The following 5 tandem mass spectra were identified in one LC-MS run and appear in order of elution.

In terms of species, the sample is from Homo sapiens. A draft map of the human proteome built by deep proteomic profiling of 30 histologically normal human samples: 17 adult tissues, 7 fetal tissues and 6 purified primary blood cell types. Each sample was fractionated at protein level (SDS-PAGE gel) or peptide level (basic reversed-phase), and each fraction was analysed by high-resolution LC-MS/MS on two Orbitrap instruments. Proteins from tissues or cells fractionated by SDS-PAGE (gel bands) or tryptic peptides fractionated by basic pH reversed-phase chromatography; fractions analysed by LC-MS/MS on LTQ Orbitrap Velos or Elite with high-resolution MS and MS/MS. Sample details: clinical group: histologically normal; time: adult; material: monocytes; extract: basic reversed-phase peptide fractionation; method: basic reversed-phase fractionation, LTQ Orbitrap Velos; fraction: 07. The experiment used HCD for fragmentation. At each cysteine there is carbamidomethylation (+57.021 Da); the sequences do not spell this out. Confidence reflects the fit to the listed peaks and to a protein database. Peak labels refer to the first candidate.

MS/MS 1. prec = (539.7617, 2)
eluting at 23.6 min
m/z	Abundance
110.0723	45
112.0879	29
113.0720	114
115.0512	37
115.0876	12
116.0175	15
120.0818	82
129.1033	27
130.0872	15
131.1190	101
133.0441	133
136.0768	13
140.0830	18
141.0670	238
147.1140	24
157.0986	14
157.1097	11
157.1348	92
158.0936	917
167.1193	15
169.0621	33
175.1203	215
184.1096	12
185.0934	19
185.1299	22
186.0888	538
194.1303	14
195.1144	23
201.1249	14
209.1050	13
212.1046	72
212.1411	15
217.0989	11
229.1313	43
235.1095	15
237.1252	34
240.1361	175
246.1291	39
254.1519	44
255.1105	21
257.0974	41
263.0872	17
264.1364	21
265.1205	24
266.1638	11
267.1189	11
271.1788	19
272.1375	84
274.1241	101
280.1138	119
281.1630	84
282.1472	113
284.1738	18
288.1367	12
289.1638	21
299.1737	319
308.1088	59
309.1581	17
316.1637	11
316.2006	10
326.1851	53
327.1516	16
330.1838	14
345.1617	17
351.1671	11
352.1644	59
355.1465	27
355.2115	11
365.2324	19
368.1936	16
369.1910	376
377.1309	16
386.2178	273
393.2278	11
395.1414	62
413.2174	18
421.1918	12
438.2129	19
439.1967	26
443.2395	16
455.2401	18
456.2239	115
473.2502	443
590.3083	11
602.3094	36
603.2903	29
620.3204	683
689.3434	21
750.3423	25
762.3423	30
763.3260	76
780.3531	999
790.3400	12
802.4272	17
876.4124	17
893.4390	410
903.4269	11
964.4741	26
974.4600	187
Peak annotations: imm. R-NH3 112.09 | imm. F 120.08 | imm. C(cam) 133.04 | int(SP-CO) 157.10 | y1-H2O 157.11 | int(AL-CO) 157.13 | a2 158.09 | b2-NH3 169.06 | y1 175.12 | int(PN-CO) 184.11 | int(SP) 185.09 | int(AL) 185.13 | b2 186.09 | int(PN) 212.10 | int(FS-H2O) 217.10 | int(FS) 235.11 | int(LC-CO) 246.13 | a3 271.18 | y2-NH3 272.14 | int(LC) 274.12 | int(CF-CO) 280.11 | b3-H2O 281.16 | b3-NH3 282.15 | y2 289.16 | b3 299.17 | int(CF) 308.11 | int(ALC) 345.16 | y3-NH3 369.19 | int(CFS-H2O) 377.13 | y3 386.22 | int(CFS) 395.14 | int(LCF) 421.19 | y7-H2O²⁺ 438.21 | y4-H2O 455.24 | y4-NH3 456.22 | y4 473.25 | y5-H2O 602.31 | y5-NH3 603.29 | y5 620.32 | y6-H2O 762.34 | y6-NH3 763.33 | y6 780.35 | y7-NH3 876.41 | y7 893.44 | y8 964.47
First choice: NALCFSPNR (0.99)
PTMs: only the fixed ones
Share of listed intensity explained: 79%
Protein's organism: Homo sapiens

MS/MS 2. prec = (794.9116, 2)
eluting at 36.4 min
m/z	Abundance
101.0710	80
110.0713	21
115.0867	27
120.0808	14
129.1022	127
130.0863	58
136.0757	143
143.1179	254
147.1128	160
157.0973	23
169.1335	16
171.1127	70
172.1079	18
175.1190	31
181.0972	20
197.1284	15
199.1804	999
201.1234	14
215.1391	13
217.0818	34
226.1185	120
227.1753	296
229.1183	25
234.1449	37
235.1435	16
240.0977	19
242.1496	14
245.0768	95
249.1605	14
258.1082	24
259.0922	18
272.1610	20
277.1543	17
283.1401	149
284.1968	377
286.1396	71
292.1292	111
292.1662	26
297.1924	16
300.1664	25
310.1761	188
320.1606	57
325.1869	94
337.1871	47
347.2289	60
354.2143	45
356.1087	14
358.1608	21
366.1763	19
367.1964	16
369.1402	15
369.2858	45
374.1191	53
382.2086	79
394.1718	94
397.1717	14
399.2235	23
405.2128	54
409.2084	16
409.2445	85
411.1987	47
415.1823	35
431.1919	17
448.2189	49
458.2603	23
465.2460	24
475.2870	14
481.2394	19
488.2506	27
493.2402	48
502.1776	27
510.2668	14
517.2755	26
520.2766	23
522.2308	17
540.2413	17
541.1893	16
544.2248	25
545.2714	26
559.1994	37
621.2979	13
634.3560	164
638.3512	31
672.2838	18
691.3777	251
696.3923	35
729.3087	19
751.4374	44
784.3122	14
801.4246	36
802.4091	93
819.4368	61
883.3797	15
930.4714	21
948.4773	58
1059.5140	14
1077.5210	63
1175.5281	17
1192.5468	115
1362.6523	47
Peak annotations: imm. Q 101.07 | y1-H2O 129.10 | y1-NH3 130.09 | imm. Y 136.08 | int(IG-CO) 143.12 | y1 147.11 | int(IG) 171.11 | a2 199.18 | int(ID-CO) 201.12 | int(DE-CO) 217.08 | int(PQ) 226.12 | b2 227.18 | int(ID) 229.12 | int(EQ-H2O) 240.10 | int(DE) 245.08 | int(EQ) 258.11 | int(EE) 259.09 | int(QGP) 283.14 | b3 284.20 | int(GID) 286.14 | y2-H2O 292.17 | y2 310.18 | int(PQV) 325.19 | int(DEE-H2O) 356.11 | int(IDE) 358.16 | int(DEE) 374.12 | int(GPQV) 382.21 | int(IGID) 399.22 | y3 409.24 | int(QGPQ) 411.20 | int(GIDE) 415.18 | int(PQVY) 488.25 | int(DEEQ) 502.18 | y4-NH3 520.28 | y5 634.36 | y6 691.38 | y7-NH3 802.41 | y7 819.44 | y8-H2O 930.47 | y8 948.48 | y9-H2O 1059.51 | y9 1077.52 | y10-NH3 1175.53 | y10 1192.55 | y12 1362.65
First choice: LIGIDEEQGPQVYK (0.99)
PTMs: none
Share of listed intensity explained: 76%
Protein's organism: Homo sapiens

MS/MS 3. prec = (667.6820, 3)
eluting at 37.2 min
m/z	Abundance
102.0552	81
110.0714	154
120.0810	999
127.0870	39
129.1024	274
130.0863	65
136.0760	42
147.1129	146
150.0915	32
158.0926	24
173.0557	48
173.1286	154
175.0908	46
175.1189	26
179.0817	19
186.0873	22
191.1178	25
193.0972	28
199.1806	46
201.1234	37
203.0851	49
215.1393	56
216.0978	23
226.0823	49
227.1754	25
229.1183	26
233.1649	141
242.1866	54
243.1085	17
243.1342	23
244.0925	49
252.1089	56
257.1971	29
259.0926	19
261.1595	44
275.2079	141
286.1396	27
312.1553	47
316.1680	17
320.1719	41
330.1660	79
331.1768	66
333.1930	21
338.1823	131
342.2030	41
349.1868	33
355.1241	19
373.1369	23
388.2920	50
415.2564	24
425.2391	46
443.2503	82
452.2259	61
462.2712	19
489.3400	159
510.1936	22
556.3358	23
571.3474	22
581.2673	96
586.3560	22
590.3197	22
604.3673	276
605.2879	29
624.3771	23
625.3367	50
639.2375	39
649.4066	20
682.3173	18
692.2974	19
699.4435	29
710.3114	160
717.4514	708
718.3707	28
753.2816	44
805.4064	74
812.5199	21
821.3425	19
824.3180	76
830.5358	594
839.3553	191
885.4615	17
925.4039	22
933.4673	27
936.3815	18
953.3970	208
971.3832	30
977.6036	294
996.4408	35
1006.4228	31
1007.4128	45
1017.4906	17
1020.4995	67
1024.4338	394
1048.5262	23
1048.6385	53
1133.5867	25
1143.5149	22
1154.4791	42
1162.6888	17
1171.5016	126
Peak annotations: imm. E 102.06 | imm. H 110.07 | imm. F 120.08 | y1-H2O 129.10 | y1-NH3 130.09 | y1 147.11 | int(NA-CO) 158.09 | a2 173.13 | int(NA) 186.09 | int(IL-CO) 199.18 | b2 201.12 | int(TL) 215.14 | int(NE-CO) 216.10 | int(NE-H2O) 226.08 | int(IL) 227.18 | int(LD) 229.12 | int(FI-CO) 233.16 | int(LK) 242.19 | int(NE) 244.09 | int(HN) 252.11 | y2-H2O 257.20 | int(EE) 259.09 | int(FI) 261.16 | y2 275.21 | int(LDT-H2O) 312.16 | b3-H2O 320.17 | int(LDT) 330.17 | b3 338.18 | int(ILD) 342.20 | int(NEE-H2O) 355.12 | int(NEE) 373.14 | y3 388.29 | int(ILDT) 443.25 | b4 452.23 | y4 489.34 | int(HNEE) 510.19 | b5 581.27 | y5-H2O 586.36 | y5 604.37 | a6 682.32 | b6-H2O 692.30 | y6-H2O 699.44 | b6 710.31 | y6 717.45 | y7-H2O 812.52 | b7-H2O 821.34 | y7 830.54 | b7 839.36 | a8 925.40 | b8 953.40 | y8 977.60 | a9 996.44 | b9-H2O 1006.42 | b9-NH3 1007.41 | b9 1024.43 | y9 1048.64 | a10 1143.51 | b10-NH3 1154.48 | y10 1162.69 | b10 1171.50
First choice: SIHNEEENAFILDTLKK (0.99)
PTMs: none
Share of listed intensity explained: 84%
Protein's organism: Homo sapiens

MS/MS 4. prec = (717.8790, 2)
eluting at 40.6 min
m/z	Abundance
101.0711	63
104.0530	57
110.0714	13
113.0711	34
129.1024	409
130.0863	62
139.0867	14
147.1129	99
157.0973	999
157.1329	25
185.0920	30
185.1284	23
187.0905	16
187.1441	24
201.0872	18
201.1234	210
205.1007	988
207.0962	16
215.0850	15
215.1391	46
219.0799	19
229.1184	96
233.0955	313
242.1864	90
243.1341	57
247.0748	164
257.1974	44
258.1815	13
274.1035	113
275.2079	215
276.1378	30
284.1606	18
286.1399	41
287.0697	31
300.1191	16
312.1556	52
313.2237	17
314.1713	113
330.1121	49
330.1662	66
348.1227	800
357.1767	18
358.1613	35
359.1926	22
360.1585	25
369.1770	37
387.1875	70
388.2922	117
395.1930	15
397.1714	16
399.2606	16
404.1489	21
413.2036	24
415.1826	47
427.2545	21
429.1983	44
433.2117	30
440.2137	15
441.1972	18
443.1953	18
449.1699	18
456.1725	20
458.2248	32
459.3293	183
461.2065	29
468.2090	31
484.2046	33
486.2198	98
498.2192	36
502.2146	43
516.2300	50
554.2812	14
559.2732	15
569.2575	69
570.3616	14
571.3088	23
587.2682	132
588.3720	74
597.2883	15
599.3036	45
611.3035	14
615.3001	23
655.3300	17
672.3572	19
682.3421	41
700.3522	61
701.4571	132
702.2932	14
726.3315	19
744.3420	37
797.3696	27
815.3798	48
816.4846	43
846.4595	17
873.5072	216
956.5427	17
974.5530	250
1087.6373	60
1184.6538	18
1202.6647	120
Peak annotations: imm. M 104.05 | y1-H2O 129.10 | y1-NH3 130.09 | y1 147.11 | int(AL-CO) 157.13 | int(AL) 185.13 | int(LT-CO) 187.14 | int(EA) 201.09 | int(DL-CO) 201.12 | a2 205.10 | b2-H2O 215.09 | int(LT) 215.14 | int(MD-CO) 219.08 | int(DL) 229.12 | b2 233.10 | int(LK) 242.19 | int(LE) 243.13 | int(MD) 247.07 | y2-H2O 257.20 | y2-NH3 258.18 | int(TGD) 274.10 | y2 275.21 | int(GDL) 286.14 | int(DLT-H2O) 312.16 | int(ALK) 313.22 | int(LEA) 314.17 | b3-H2O 330.11 | int(DLT) 330.17 | b3 348.12 | int(DLE) 358.16 | int(MDL) 360.16 | int(DLTG) 387.19 | y3 388.29 | int(GDLE) 415.18 | int(LEAL) 427.25 | int(DLEA) 429.20 | a4 433.21 | b4-H2O 443.20 | y4 459.33 | b4 461.21 | y5-H2O 570.36 | y5 588.37 | y6 701.46 | y7 816.48 | y8 873.51 | y9-H2O 956.54 | y9 974.55 | y10 1087.64 | y11-H2O 1184.65 | y11 1202.66
First choice: TMDLTGDLEALKK (0.99)
PTMs: none
Share of listed intensity explained: 70%
Protein's organism: Homo sapiens

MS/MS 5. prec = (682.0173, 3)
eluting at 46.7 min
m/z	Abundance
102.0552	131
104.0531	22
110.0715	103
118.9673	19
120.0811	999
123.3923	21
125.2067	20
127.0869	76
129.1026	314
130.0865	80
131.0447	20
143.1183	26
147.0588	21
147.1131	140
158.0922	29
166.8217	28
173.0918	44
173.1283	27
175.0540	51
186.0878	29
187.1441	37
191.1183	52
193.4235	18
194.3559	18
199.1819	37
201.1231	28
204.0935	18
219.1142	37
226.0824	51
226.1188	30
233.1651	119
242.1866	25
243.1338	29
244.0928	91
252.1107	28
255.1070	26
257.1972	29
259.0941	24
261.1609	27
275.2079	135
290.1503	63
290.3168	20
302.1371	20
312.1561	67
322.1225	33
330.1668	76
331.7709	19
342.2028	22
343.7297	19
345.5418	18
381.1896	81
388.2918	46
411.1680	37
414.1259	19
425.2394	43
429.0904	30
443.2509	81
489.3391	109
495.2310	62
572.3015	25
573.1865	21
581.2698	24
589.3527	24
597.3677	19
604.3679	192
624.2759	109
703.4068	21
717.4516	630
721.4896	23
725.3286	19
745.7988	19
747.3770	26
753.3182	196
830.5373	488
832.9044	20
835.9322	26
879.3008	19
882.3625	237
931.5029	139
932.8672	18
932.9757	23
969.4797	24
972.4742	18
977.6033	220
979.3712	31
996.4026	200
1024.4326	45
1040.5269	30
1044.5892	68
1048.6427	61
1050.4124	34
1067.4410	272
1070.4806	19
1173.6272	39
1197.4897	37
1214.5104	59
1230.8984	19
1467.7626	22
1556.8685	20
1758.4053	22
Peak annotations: imm. E 102.06 | imm. H 110.07 | imm. F 120.08 | y1-H2O 129.10 | y1-NH3 130.09 | b1 131.04 | y1 147.11 | int(NA-CO) 158.09 | int(NA) 186.09 | int(AF-CO) 191.12 | int(AF) 219.11 | int(NE-H2O) 226.08 | b2-H2O 226.12 | int(FI-CO) 233.17 | int(LK) 242.19 | int(NE) 244.09 | int(HN) 252.11 | y2-H2O 257.20 | int(EE) 259.09 | int(FI) 261.16 | y2 275.21 | int(LDT-H2O) 312.16 | int(LDT) 330.17 | int(ILD) 342.20 | b3 381.19 | y3 388.29 | int(ILDT) 443.25 | y4 489.34 | b4 495.23 | y5 604.37 | b5 624.28 | y6 717.45 | b6 753.32 | y7 830.54 | b7 882.36 | y8 977.60 | b8-NH3 979.37 | b8 996.40 | y9 1048.64 | b9-NH3 1050.41 | b9 1067.44 | b10-NH3 1197.49 | b10 1214.51
First choice: [+43.0058]-SIHNEEENAFILDTLKK (0.99)
PTMs: carbamylation on the N-terminus
Share of listed intensity explained: 78%
Protein's organism: Homo sapiens